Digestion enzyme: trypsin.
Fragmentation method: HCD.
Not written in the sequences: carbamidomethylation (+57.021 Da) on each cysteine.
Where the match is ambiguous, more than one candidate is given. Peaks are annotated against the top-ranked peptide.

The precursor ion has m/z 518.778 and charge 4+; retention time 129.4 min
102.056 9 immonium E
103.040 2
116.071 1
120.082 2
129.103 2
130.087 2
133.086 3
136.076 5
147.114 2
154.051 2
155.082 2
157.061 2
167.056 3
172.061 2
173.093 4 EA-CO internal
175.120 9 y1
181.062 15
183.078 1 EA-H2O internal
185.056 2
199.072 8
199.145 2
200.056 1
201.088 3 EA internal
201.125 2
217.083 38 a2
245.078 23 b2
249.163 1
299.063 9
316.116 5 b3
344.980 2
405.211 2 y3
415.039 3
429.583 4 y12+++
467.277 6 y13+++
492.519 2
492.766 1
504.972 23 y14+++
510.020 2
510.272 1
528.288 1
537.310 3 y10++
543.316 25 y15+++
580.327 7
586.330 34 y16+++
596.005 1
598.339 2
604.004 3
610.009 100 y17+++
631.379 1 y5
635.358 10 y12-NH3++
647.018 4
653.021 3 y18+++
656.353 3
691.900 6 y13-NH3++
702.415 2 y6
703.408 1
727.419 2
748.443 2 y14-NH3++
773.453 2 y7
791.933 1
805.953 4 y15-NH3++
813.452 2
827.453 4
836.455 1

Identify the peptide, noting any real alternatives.
DEAEDLLGRGSRAALLTER
Probability: 99%
Not ruled out: none in contention

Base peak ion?
m/z 610.009 is y17+++: the last 17 residues (AEDLLGRGSRAALLTER), charge 3+.

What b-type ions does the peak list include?
b2 and b3.